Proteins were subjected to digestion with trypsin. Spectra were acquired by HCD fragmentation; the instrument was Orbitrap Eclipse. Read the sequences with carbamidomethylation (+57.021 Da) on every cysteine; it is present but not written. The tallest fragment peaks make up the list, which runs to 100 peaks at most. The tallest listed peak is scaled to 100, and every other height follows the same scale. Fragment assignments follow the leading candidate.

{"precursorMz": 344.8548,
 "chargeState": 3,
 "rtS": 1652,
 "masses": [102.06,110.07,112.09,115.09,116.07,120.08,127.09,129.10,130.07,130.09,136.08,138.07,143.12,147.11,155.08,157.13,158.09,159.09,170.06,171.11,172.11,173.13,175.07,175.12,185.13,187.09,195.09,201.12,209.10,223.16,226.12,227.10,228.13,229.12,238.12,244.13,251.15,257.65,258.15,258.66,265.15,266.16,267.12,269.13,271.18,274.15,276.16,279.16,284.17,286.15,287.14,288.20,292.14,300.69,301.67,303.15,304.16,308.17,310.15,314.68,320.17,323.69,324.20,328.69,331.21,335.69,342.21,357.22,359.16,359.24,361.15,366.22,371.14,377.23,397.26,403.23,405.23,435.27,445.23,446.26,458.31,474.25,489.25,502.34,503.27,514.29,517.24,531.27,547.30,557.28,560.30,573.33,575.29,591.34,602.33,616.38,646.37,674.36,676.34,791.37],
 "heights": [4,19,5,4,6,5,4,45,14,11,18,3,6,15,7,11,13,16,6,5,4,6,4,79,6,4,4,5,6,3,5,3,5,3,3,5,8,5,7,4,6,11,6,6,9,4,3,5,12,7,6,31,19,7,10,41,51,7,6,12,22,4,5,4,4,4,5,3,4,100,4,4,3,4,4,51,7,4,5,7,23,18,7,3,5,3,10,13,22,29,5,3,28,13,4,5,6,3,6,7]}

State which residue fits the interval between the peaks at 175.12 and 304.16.
The two peaks differ by 129.04; this matches glutamate (E), residue mass 129.04.

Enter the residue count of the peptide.
Peptide length = 8 residues.

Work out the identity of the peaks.
| m/z | ion |
|---|---|
| 102.06 | Imm-E |
| 112.09 | Imm-R-NH3 |
| 158.09 | y1-NH3 |
| 159.09 | Imm-W |
| 175.12 | y1 |
| 226.12 | y5+++ |
| 286.15 | y2-H2O |
| 287.14 | y2-NH3 |
| 304.16 | y2 |
| 357.22 | b3 |
| 403.23 | y3 |
| 517.24 | internal KDSW |
| 676.34 | y5 |
| 791.37 | y6 |

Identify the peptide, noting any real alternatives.
LKDSWVER [very high, 98%]
Probably mixed in: YRPGTVALR (3+), giving y2 288.20, b2 320.17, y3 359.24, y4 458.31, b4 474.25, b5 575.29, y6 616.38, b6 674.36